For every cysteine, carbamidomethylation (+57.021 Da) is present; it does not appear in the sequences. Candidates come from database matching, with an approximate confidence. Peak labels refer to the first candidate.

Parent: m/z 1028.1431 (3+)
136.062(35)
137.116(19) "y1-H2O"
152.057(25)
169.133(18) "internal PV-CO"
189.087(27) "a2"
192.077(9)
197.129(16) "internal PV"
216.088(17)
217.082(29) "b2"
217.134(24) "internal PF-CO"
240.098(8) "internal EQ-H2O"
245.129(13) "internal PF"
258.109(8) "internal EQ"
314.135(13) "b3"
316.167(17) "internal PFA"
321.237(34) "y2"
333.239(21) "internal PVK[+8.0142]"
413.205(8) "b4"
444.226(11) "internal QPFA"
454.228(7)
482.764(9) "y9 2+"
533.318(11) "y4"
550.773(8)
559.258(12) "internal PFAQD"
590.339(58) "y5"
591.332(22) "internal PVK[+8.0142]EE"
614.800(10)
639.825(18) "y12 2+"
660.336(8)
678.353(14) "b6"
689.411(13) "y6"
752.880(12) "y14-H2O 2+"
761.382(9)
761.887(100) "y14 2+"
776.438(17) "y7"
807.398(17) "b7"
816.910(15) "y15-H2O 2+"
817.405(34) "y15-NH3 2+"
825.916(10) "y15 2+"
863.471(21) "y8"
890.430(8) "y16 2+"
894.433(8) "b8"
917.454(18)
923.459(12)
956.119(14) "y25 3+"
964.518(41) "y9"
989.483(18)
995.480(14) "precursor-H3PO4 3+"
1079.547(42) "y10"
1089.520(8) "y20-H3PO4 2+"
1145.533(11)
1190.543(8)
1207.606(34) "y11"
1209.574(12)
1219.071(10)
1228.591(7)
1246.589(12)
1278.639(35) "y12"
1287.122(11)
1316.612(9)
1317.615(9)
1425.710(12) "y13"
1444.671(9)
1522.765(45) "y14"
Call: SEPVK[+8.0142]EESS[+79.9663]ELEQPFAQDTSSVGPDR[+10.0083]K[+8.0142] [90%]; SEPVK[+8.0142]EES[+79.9663]SELEQPFAQDTSSVGPDR[+10.0083]K[+8.0142] [10%]
Same sequence; the site is what is uncertain.
Precursor error: +1.6 ppm
Share of listed intensity explained: 77%
Cleavages seen: 20 of 26
Neutral mass: 3081.407 Da
Order not fixed by the main ion series: S1-E2, K5-E6, S9-L11, P24-D25, R26-K27

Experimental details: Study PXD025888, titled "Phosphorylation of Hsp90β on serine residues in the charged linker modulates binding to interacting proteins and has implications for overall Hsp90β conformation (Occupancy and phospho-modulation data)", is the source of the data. Material from Homo sapiens was analysed. Instrument: Orbitrap Fusion.